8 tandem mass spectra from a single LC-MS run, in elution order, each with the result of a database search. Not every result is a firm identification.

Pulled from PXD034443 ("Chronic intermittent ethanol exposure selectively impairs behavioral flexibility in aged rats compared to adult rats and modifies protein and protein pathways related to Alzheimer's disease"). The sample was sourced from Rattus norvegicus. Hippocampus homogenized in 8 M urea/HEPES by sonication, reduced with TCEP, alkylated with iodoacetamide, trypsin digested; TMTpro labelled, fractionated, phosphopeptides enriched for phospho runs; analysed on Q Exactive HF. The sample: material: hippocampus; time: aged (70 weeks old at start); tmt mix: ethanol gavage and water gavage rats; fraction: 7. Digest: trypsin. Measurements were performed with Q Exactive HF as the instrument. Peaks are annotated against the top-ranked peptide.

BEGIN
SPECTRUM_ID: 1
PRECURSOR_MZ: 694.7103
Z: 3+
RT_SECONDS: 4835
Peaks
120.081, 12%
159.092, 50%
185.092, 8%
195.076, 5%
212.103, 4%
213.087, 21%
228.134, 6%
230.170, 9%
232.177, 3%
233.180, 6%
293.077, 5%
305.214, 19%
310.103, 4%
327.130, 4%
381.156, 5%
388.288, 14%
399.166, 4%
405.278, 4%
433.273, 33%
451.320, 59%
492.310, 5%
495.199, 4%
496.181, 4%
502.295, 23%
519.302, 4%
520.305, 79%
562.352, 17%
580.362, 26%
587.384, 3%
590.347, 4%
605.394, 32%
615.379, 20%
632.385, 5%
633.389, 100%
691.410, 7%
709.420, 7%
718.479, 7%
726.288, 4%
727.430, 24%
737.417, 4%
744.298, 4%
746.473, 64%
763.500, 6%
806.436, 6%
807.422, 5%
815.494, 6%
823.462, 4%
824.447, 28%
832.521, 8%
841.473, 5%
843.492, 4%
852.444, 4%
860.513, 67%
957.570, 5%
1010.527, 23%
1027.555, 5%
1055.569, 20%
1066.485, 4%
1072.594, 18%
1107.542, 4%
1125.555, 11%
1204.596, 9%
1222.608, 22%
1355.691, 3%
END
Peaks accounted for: y1 451.320, y2 580.362, y3 727.430, y4 824.447, y5 1010.527, y6 1125.555, y7 1222.608, b1 433.273, b2 520.305, b3 633.389, b4 746.473, b5 860.513, b6 957.570, b7 1072.594, b9 1355.691, y2-H2O 562.352, y3-H2O 709.420, y4-H2O 806.436, y4-NH3 807.422, y6-H2O 1107.542, y7-H2O 1204.596, b2-H2O 502.295, b3-H2O 615.379, b5-NH3 843.492, b7-NH3 1055.569, a1 405.278, a2 492.310, a3 605.394, a4 718.479, a5 832.521, int. PD-CO 185.092, int. NP 212.103, int. PD 213.087, int. IN 228.134, int. NPD 327.130, int. PDW 399.166, int. PDWN[Ammonia-loss] 496.181, imm F 120.081, imm W 159.092, whole tag 305.214
ID: [TMTpro]-QSIINPDWN[Ammonia-loss]FEK[TMTpro]
Confidence: moderate

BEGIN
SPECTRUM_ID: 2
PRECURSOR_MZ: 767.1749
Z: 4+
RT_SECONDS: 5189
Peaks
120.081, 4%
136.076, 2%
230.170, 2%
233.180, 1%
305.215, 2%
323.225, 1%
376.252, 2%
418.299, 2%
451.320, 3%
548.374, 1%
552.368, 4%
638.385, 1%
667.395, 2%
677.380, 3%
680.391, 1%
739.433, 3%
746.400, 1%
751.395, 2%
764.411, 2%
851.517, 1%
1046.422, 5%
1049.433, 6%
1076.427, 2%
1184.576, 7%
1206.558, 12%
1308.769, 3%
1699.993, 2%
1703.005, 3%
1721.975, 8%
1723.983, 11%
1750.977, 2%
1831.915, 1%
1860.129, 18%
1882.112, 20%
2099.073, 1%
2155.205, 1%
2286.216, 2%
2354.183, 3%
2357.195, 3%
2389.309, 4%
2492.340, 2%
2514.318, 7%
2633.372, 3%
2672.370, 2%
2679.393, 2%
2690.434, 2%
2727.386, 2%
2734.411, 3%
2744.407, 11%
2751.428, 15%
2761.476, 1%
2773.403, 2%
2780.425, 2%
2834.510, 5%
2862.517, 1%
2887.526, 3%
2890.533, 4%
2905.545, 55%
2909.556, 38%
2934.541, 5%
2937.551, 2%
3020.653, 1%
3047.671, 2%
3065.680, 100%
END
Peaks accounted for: y1 451.320, y2 552.368, y3 667.395, y5 851.517, y14 1860.129, y17 2155.205, y19 2389.309, y22 2690.434, b1 376.252, b4 677.380, b5 764.411, b9 1206.558, b19 2286.216, b21 2514.318, b5-H2O 746.400, b14-NH3 1831.915, b17-NH3 2099.073, p 3065.680, imm F 120.081, imm Y 136.076, whole tag 305.215
ID: [TMTpro]-AATESFASDPILYRPVAVALDTK[TMTpro] and a sodium ion in place of a proton (+21.982 Da), position not fixed by the fragments
Confidence: low

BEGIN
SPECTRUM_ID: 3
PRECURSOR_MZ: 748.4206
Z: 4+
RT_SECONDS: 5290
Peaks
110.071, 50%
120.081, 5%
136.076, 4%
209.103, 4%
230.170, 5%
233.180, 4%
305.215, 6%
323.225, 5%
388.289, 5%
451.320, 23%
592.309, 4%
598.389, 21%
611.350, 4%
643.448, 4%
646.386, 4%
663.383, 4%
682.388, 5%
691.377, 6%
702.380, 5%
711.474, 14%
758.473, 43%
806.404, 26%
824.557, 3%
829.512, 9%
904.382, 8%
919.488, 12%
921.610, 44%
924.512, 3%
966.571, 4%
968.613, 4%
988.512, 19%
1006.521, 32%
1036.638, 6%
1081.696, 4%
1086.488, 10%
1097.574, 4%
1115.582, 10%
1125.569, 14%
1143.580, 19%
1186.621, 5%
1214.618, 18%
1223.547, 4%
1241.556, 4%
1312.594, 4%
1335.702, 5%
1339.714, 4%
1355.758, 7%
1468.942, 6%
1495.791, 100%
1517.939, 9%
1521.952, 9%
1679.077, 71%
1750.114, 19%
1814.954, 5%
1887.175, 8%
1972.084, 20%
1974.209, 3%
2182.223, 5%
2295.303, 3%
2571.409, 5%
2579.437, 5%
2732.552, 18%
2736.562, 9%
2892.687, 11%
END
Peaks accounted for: y1 451.320, y2 598.389, y3 711.474, y4 824.557, y5 921.610, y6 1036.638, y7 1468.942, y9 1679.077, y10 1750.114, y11 1887.175, y12 1974.209, b5 904.382, b8 1241.556, b9 1312.594, b3-H3PO4 592.309, b4-H3PO4 691.377, b5-H3PO4 806.404, b6-H3PO4 919.488, b7-H3PO4 1006.521, b7-H2O 1086.488, b8-H3PO4 1143.580, b8-H2O 1223.547, b9-H3PO4 1214.618, b13-H3PO4 1972.084, b15-H3PO4 2182.223, b16-H3PO4 2295.303, int. HA 209.103, int. PLK[TMTpro] 643.448, int. PLK[TMTpro]D 758.473, int. PLK[TMTpro]DPL 968.613, imm H 110.071, imm F 120.081, whole tag 305.215
ID: [TMTpro]-S[Phospho]MSVDLSHAPLK[TMTpro]DPLLFK[TMTpro]
Confidence: low
Other possibilities: [TMTpro]-SMS[Phospho]VDLSHAPLK[TMTpro]DPLLFK[TMTpro], low
Protein: Similar to CG31653-PA, isoform CRA_a (Bltp3b, A6IFS5); Organism: Rattus norvegicus

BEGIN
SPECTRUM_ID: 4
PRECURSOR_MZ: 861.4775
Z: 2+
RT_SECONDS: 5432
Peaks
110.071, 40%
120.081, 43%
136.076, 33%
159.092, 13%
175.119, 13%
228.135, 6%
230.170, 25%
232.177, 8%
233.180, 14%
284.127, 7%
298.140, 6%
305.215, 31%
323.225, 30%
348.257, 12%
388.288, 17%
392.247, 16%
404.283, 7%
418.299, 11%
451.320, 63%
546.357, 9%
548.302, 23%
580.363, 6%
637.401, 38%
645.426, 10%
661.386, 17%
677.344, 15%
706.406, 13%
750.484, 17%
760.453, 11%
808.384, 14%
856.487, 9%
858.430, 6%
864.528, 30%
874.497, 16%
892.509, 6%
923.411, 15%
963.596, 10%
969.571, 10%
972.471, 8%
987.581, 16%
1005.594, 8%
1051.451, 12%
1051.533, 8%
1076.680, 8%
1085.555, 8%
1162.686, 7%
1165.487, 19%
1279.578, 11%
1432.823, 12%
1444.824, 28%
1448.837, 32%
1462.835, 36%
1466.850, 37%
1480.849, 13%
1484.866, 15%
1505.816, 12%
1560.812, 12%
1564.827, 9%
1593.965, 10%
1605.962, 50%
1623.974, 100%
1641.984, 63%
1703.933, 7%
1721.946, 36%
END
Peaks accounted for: y1 451.320, y2 637.401, y3 750.484, y4 864.528, y5 963.596, y6 1076.680, b1 392.247, b5 858.430, b6 972.471, b7 1085.555, b3-H3PO4 548.302, b4-H3PO4 661.386, b5-H3PO4 760.453, b6-H3PO4 874.497, b7-H3PO4 987.581, p 1721.946, imm W 159.092, whole tag 305.215
ID: [TMTpro]-SSS[Phospho]LVNLWK[TMTpro]
Confidence: moderate
Other possibilities: [TMTpro]-SS[Phospho]SLVNLWK[TMTpro], very low
Protein: Metabotropic glutamate receptor 5 (Grm5, P31424); Organism: Rattus norvegicus

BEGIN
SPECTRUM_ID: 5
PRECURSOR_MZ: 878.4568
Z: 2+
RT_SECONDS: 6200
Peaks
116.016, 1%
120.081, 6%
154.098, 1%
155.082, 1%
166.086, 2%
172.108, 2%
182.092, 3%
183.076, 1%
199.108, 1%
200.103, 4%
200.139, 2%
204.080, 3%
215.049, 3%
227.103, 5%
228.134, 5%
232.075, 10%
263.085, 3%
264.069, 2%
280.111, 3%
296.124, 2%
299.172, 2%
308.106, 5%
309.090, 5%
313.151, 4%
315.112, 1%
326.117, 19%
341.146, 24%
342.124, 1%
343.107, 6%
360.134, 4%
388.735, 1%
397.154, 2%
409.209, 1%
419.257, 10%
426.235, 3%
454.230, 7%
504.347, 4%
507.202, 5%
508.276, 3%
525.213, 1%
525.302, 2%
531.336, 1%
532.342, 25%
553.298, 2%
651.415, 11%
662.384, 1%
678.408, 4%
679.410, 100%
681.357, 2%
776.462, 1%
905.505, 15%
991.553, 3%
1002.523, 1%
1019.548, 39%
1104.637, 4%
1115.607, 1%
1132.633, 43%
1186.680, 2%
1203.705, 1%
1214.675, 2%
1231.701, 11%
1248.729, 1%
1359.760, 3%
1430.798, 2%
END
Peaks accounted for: y1 166.086, y2 326.117, y3 397.154, y4 525.213, b1 419.257, b2 532.342, b3 679.410, b4 776.462, b5 905.505, b6 1019.548, b7 1132.633, b8 1231.701, b9 1359.760, b10 1430.798, y2-H2O 308.106, y4-H2O 507.202, b3-NH3 662.384, b6-NH3 1002.523, b7-NH3 1115.607, b8-NH3 1214.675, a2 504.347, a3 651.415, a6 991.553, a7 1104.637, a8 1203.705, int. QA-CO 172.108, int. PE-CO 199.108, int. QA 200.103, int. NL-CO 200.139, int. AC[Carbamidomethyl]-CO 204.080, int. PE 227.103, int. NL 228.134, int. AC[Carbamidomethyl] 232.075, int. VQA 299.172, int. PEN 341.146, int. QAC[Carbamidomethyl] 360.134, int. PENL 454.230, int. PENLV 553.298, int. PENLVQ 681.357, imm F 120.081
ID: [TMTpro]-NLFPENLVQAC[Carbamidomethyl]F
Confidence: very high
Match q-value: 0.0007; Peptide ends: one end was not made by the enzyme

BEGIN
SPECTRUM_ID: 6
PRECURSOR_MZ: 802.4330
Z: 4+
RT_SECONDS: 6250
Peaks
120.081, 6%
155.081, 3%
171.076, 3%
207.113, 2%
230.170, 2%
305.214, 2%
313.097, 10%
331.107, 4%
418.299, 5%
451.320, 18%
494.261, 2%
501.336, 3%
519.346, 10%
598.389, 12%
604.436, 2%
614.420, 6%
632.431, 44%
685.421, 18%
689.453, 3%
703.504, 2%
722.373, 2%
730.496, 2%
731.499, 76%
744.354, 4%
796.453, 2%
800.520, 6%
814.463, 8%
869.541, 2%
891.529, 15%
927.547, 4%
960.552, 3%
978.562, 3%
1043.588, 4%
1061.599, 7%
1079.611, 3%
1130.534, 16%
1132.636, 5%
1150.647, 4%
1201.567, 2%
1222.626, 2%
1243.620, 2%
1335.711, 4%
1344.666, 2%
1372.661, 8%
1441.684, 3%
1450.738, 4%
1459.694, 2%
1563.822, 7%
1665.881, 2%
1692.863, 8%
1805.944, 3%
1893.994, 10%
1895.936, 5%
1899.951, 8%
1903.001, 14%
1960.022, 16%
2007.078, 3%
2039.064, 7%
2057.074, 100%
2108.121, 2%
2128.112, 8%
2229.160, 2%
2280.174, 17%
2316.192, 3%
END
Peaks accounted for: y1 451.320, y2 598.389, y3 685.421, y4 814.463, y5 927.547, y10 1450.738, y11 1563.822, y12 1692.863, y13 1805.944, y14 1903.001, y15 1960.022, y16 2057.074, y17 2128.112, y18 2229.160, y19 2316.192, b1 418.299, b2 519.346, b3 632.431, b4 731.499, b5 891.529, b6 978.562, b7 1079.611, b8 1150.647, b15 1893.994, b16 2007.078, b17 2108.121, b19 2280.174, y4-H2O 796.453, y16-H2O 2039.064, b2-H2O 501.336, b3-H2O 614.420, b6-H2O 960.552, b7-H2O 1061.599, b8-H2O 1132.636, a3 604.436, a4 703.504, int. PG 155.081, int. PGPLE 494.261, imm F 120.081, whole tag 305.214
ID: [TMTpro]-LTLVC[Carbamidomethyl]STAPGPLELDLTGDLESFK[TMTpro] + a sodium ion in place of a proton (+21.982 Da) (site open)
Confidence: high
Protein: Rho GDP-dissociation inhibitor 1 (Arhgdia, Q5XI73); Organism: Rattus norvegicus

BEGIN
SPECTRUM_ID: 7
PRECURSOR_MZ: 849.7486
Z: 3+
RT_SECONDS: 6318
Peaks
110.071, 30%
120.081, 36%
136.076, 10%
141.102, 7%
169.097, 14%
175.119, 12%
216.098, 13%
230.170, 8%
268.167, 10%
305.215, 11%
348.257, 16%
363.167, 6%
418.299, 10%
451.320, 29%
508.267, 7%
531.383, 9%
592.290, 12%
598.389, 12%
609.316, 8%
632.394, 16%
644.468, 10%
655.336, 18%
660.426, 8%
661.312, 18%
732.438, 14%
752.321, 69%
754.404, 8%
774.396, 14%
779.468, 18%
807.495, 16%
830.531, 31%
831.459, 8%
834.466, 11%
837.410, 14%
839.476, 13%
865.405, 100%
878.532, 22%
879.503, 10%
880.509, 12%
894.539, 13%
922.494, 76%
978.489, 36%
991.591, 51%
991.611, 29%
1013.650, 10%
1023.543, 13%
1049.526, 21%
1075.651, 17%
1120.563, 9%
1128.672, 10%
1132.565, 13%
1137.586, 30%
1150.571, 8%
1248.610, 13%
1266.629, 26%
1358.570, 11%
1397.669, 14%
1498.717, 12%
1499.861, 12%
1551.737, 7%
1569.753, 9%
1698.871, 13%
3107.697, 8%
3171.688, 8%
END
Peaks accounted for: y1 175.119, y3 508.267, y4 655.336, y5 754.404, y7 922.494, y8 1023.543, y9 1137.586, y10 1266.629, y11 1397.669, y12 1498.717, y13 1569.753, b3 592.290, b4 752.321, b5 865.405, b6 978.489, b7 1049.526, b8 1150.571, y9-NH3 1120.563, y10-H2O 1248.610, y13-H2O 1551.737, b8-H2O 1132.565, a5 837.410, int. PA-CO 141.102, int. PA 169.097, int. NT 216.098, int. PAV 268.167, imm F 120.081, whole tag 305.215
ID: [TMTpro]-N[Deamidated]GDC[Carbamidomethyl]IIATMENTPAVFFWR
Confidence: high
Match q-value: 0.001; Protein: NACHT and WD repeat domain containing 2 (Nwd2, A0A0G2JZT1); Organism: Rattus norvegicus

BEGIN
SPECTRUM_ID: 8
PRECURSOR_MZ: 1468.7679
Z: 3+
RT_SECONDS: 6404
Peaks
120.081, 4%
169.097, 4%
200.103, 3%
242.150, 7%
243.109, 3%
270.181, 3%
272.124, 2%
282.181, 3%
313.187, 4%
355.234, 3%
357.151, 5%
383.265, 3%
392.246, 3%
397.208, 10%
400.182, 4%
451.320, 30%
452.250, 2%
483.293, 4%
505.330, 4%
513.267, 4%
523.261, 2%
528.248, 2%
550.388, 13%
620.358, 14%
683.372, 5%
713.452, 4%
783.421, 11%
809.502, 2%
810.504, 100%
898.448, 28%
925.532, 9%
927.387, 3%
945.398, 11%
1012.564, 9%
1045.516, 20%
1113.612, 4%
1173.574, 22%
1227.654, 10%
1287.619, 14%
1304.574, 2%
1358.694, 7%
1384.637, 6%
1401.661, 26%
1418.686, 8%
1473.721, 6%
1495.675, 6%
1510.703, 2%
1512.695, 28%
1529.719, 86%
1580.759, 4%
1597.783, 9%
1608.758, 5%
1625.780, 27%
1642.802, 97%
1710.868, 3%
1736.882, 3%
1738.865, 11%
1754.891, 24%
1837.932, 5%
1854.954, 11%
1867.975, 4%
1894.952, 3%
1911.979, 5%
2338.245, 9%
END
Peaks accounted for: y1 451.320, y2 550.388, y3 713.452, y4 810.504, y5 925.532, y6 1012.564, y7 1113.612, y9 1227.654, y10 1358.694, y11 1473.721, y14 1754.891, y15 1867.975, b1 392.246, b2 505.330, b3 620.358, b4 783.421, b5 898.448, b6 1045.516, b7 1173.574, b8 1287.619, b9 1401.661, b10 1529.719, b11 1642.802, b13 1854.954, b14 1911.979, y14-H2O 1736.882, b9-NH3 1384.637, b10-NH3 1512.695, b11-NH3 1625.780, b12-NH3 1738.865, b13-NH3 1837.932, b14-NH3 1894.952, int. PA 169.097, int. QA 200.103, int. QL 242.150, int. QN 243.109, int. LVG 270.181, int. AAE 272.124, int. LPA 282.181, int. IQA 313.187, int. QLL 355.234, int. QNN 357.151, int. LLVG 383.265, int. PALD 397.208, int. QAAE 400.182, int. PALDM 528.248, imm F 120.081
ID: [TMTpro]-SLDYDFQNNQLLVGIIQAAELPALDMGGTSDPYVK[TMTpro]
Confidence: very high
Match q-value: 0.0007; Protein: Synaptotagmin-1 (Syt1, P21707); Organism: Rattus norvegicus; Peptide ends: one end was not made by the enzyme